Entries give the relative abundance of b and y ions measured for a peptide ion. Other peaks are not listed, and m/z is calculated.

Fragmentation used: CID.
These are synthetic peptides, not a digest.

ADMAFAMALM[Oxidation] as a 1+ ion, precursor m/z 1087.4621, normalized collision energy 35
{318.11, 7} <b3>
{350.17, 29} <y3>
{389.15, 16} <b4>
{481.21, 123} <y4>
{536.22, 48} <b5>
{552.25, 151} <y5>
{607.25, 112} <b6>
{699.32, 81} <y6>
{738.29, 372} <b7>
{770.36, 30} <y7>
{809.33, 725} <b8>
{901.40, 23} <y8>
{922.42, 999} <b9>
{1016.42, 1} <y9>

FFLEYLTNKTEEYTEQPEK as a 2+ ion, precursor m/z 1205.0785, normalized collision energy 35
{373.21, 327} <y3>
{408.23, 41} <b3>
{501.27, 143} <y4>
{537.27, 95} <b4>
{627.28, 29} <y10^2>
{629.33, 7} <b10^2>
{630.31, 112} <y5>
{691.33, 21} <y11^2>
{700.33, 155} <b5>
{731.36, 263} <y6>
{748.35, 28} <y12^2>
{758.37, 10} <b12^2>
{798.87, 35} <y13^2>
{813.42, 178} <b6>
{855.42, 34} <y14^2>
{894.42, 444} <y7>
{914.47, 80} <b7>
{936.95, 462} <y15^2>
{1023.46, 378} <y8>
{1028.51, 109} <b8>
{1058.01, 400} <y17^2>
{1067.50, 32} <b17^2>
{1131.54, 84} <y18^2>
{1132.03, 103} <b18^2>
{1152.51, 330} <y9>
{1253.55, 975} <y10>
{1257.65, 192} <b10>
{1381.65, 370} <y11>
{1386.69, 294} <b11>
{1495.69, 549} <y12>
{1515.74, 364} <b12>
{1596.74, 999} <y13>
{1678.80, 246} <b13>
{1709.82, 449} <y14>
{1779.85, 87} <b14>
{1872.89, 226} <y15>
{1908.89, 402} <b15>

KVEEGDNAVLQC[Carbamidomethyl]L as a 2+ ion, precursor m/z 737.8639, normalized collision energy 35
{228.17, 10} <b2>
{292.13, 416} <y2>
{357.21, 38} <b3>
{420.19, 207} <y3>
{471.73, 6} <b9^2>
{486.26, 38} <b4>
{528.27, 10} <b10^2>
{533.28, 491} <y4>
{543.28, 12} <b5>
{592.30, 60} <b11^2>
{632.34, 139} <y5>
{658.30, 119} <b6>
{672.32, 623} <b12^2>
{703.38, 41} <y6>
{772.35, 45} <b7>
{817.42, 52} <y7>
{843.38, 177} <b8>
{932.45, 10} <y8>
{942.45, 999} <b9>
{989.47, 48} <y9>
{1055.54, 610} <b10>
{1118.51, 77} <y10>
{1183.60, 690} <b11>
{1247.56, 37} <y11>
{1343.63, 3} <b12>
{1346.63, 3} <y12>

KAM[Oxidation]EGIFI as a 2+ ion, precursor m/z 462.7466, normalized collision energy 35
{132.10, 22} <y1>
{200.14, 4} <b2>
{238.61, 1} <b4^2>
{267.12, 1} <b5^2>
{279.17, 733} <y2>
{323.67, 8} <b6^2>
{347.17, 50} <b3>
{392.25, 13} <y3>
{397.20, 233} <b7^2>
{449.28, 28} <y4>
{476.22, 24} <b4>
{533.24, 16} <b5>
{578.32, 49} <y5>
{646.32, 999} <b6>
{725.35, 9} <y6>
{793.39, 818} <b7>
{796.39, 7} <y7>